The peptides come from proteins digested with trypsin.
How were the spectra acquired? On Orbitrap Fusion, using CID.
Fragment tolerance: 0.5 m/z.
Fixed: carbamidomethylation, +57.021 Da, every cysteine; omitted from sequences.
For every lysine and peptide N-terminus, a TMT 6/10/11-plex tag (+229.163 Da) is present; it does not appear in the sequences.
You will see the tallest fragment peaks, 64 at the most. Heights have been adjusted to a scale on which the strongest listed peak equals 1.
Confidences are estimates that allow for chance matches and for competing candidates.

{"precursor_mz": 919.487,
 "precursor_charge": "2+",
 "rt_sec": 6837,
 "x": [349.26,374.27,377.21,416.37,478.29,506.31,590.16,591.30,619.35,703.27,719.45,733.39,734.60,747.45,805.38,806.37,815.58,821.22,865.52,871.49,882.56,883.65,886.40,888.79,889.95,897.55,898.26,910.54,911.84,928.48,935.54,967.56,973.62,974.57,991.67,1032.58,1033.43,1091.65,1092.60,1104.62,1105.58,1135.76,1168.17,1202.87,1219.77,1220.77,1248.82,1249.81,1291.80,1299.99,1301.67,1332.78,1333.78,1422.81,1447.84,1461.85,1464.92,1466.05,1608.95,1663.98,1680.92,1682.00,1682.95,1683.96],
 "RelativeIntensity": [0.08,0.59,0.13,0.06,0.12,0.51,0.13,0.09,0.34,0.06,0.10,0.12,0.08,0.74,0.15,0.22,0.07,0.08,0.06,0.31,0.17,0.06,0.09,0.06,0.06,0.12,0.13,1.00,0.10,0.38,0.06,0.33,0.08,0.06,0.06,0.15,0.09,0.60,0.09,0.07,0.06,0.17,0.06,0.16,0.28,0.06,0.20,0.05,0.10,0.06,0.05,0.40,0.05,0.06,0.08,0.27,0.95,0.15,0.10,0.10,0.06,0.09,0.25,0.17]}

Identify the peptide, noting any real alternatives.
FELQYGPAITDAGAR [firm]

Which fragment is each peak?
ion	m/z
a1	349.26
y4	374.27
b1	377.21
a2	478.29
b2	506.31
y6	590.16
b3	619.35
y7	703.27
a4	719.45
b4	747.45
y9	871.49
a5	882.56
y10	928.48
b6	967.56
y11	1091.65
y11 isotope	1092.60
b8	1135.76
y12	1219.77
b9	1248.82
b9 isotope	1249.81
y13	1332.78
y13 isotope	1333.78
b11-17	1447.84
y14	1461.85
b11	1464.92
b11 isotope	1466.05
b14	1663.98

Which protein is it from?
Ribonuclease P protein subunit p30 (PAPYR_3837, A0ABQ8ULP7), residues 216 to 230.

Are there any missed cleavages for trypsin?
No, none.

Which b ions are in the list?
b1, b2, b3, b4, b6, b8, b9, b11 and b14.

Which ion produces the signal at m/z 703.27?
mz=703.27; ion=y7; description=the last 7 residues (ITDAGAR), charge 1+